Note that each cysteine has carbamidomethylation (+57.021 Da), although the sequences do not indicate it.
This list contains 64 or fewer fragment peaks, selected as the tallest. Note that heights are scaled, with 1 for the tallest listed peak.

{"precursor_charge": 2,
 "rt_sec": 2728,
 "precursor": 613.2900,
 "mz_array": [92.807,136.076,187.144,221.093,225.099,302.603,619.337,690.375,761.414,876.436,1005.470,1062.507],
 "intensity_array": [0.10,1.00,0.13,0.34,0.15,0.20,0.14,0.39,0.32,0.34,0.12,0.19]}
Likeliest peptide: YGEDAATELTR
Conf.: 99%
Competing matches: none in contention
PTMs: none; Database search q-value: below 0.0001
Ions assigned:
  136.076 Y immonium
  221.093 b2
  619.337 y5
  690.375 y6
  761.414 y7
  876.436 y8
  1005.470 y9
  1062.507 y10

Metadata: The sample comes from Microbacterium sp. Sample conditions: strain: Viu2A. The proteins underwent trypsin digestion. Source instrument: Q Exactive HF.